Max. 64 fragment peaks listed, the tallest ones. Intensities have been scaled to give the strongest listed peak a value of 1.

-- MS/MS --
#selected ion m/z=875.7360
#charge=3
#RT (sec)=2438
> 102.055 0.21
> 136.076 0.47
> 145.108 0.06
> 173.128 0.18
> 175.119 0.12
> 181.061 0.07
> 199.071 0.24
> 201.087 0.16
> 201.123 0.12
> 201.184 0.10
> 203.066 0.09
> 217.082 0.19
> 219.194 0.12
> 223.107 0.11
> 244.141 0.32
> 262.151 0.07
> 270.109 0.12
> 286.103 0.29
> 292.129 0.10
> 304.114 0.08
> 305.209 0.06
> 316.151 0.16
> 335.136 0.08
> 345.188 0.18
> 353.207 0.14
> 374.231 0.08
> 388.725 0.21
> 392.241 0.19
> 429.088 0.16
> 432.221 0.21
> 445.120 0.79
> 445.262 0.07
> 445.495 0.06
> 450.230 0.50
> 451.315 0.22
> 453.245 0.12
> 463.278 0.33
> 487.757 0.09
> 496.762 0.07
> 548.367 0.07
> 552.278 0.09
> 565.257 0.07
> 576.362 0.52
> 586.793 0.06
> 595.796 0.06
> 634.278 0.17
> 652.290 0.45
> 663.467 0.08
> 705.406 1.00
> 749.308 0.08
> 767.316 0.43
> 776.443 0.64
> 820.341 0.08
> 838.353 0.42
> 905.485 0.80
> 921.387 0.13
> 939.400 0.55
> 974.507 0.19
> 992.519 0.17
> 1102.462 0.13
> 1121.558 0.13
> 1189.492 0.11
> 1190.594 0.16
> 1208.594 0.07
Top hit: (+304.21)-SALEAESESLDSYTADSDSTSR
Confidence: confident, 99%
Chemical formula: C99[13C]7H169N28[15N]O48; Theoretical neutral mass: 2624.1880 Da; Mass error: -0.7 ppm; Cleavages seen: 19 of 21; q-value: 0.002; Observed mass: 2624.186 Da
Labelled peaks: 102.055: immonium E; 136.076: immonium Y; 173.128: internal-SL-CO; 175.119: y1; 199.071: internal-ES-H2O; 201.087: internal-EA; 201.123: internal-SL; 203.066: internal-DS; 217.082: internal-ES; 244.141: y2-H2O; 262.151: y2; 286.103: internal-SES-H2O; 304.114: internal-SES; 305.209: whole tag; 316.151: internal-SLD; 345.188: y3-H2O; 392.241: b1; 432.221: y4-H2O; 450.230: y4; 463.278: b2; 548.367: a3; 565.257: y5; 576.362: b3; 634.278: y6-H2O; 652.290: y6; 705.406: b4; 749.308: y7-H2O; 767.316: y7; 776.443: b5; 820.341: y8-H2O; 838.353: y8; 905.485: b6; 921.387: y9-H2O; 939.400: y9; 974.507: b7-H2O; 992.519: b7; 1102.462: y10; 1121.558: b8; 1189.492: y11; 1208.594: b9

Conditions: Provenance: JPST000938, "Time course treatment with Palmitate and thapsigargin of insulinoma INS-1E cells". The sample was taken from Rattus rattus. The sample: material: INS-1E insulinoma cells; strain: INS-1E. The protease used was trypsin. Instrument: LTQ Orbitrap Velos; fragmentation: HCD.